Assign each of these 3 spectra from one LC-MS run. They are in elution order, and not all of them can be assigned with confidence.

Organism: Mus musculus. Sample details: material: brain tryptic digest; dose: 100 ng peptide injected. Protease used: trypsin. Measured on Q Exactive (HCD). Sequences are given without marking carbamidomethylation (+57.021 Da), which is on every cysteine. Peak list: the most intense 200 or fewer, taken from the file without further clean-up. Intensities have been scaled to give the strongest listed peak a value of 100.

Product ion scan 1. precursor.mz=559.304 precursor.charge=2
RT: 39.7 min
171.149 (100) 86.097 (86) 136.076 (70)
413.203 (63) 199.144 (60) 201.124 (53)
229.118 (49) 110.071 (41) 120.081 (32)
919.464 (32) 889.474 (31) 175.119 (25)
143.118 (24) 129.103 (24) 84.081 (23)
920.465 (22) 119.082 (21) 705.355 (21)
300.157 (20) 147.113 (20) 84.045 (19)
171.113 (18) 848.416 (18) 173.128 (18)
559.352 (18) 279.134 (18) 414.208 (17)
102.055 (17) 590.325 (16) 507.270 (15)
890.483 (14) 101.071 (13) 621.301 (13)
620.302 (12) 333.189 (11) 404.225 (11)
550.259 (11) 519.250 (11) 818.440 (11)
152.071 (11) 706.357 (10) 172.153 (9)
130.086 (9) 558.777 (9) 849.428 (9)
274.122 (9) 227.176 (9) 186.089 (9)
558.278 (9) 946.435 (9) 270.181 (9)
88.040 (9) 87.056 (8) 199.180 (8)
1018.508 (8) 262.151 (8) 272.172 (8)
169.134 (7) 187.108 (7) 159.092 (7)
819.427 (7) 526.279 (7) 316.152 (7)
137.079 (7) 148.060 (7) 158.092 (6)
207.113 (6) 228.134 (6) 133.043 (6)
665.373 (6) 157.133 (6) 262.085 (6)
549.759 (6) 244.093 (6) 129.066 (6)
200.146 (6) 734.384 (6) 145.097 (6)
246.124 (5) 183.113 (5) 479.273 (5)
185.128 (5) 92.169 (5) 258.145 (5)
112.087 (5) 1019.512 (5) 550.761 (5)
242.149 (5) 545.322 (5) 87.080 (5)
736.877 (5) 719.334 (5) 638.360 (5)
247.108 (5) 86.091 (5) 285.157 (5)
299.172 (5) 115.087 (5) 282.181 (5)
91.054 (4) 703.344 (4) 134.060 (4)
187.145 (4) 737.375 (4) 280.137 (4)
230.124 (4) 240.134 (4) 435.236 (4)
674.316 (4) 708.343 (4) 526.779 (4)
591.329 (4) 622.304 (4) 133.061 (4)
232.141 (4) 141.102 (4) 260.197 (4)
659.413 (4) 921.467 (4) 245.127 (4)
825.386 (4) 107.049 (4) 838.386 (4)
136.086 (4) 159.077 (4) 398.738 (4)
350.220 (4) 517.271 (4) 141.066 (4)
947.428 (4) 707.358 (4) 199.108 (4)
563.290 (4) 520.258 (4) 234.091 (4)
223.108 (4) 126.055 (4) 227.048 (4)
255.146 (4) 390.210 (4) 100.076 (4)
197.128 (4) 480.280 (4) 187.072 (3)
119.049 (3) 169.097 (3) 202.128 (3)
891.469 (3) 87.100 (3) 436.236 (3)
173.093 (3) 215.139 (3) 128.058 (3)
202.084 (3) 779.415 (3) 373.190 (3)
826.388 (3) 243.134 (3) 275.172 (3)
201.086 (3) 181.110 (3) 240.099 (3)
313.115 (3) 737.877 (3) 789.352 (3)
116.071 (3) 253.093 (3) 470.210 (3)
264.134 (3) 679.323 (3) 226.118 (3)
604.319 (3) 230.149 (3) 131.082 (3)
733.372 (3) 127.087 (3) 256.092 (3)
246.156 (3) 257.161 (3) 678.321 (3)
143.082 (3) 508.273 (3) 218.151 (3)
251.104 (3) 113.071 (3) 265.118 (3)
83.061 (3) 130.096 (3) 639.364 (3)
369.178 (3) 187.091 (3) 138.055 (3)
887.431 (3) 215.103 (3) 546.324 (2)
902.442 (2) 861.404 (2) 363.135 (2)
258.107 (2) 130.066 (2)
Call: no reliable match

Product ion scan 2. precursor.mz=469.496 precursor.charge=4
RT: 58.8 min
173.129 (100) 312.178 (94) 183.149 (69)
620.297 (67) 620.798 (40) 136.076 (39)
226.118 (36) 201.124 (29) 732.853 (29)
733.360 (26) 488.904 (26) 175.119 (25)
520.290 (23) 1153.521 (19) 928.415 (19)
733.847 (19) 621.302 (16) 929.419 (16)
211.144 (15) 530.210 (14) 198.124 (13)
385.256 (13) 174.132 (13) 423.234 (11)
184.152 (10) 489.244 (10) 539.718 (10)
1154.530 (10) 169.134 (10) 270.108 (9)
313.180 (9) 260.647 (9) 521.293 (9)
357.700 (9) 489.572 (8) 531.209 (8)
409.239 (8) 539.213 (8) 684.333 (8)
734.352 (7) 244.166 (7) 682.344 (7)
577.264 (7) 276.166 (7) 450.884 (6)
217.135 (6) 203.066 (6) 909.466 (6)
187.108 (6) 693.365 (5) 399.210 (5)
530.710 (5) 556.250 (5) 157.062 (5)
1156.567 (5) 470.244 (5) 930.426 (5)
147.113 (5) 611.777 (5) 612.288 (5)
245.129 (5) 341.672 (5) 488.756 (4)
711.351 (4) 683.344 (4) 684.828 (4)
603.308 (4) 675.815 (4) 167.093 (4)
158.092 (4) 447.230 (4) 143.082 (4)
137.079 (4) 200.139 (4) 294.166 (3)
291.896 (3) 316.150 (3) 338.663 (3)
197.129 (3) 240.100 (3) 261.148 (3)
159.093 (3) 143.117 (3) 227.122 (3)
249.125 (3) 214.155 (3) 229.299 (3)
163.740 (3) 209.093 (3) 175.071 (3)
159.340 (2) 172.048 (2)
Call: SIPIPQPFRPADEDHR
Assignment confidence: 0.90
Theoretical neutral mass: 1873.9435 Da; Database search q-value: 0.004; Protein's organism: Mus musculus
Ions assigned:
158.092,y1-NH3
173.129,a2
174.132,a2 isotope
175.119,y1
183.149,IP-CO internal
184.152,IP-CO internal isotope
198.124,PQ-CO internal
201.124,b2
211.144,IP internal
217.135,PF-CO internal
226.118,PQ internal
227.122,PQ internal isotope
245.129,PF internal
294.166,y2-H2O
312.178,y2
313.180,y2 isotope
488.904,y12³⁺
556.250,y4
620.297,y10²⁺
620.798,y10²⁺ isotope
621.302,y10²⁺ 2nd isotope
675.815,y11-NH3²⁺
684.333,y11²⁺
732.853,y12²⁺
733.360,y12²⁺ isotope

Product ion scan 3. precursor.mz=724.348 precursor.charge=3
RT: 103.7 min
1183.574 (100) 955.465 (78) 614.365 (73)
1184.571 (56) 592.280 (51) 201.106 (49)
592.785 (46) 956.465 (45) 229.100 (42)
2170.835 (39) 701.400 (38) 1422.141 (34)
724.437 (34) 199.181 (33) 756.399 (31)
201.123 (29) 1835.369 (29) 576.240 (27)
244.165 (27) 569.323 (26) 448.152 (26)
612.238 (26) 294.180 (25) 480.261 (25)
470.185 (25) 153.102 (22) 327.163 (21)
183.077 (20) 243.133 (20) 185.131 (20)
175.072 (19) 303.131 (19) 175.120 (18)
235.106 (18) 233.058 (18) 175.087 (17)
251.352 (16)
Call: none found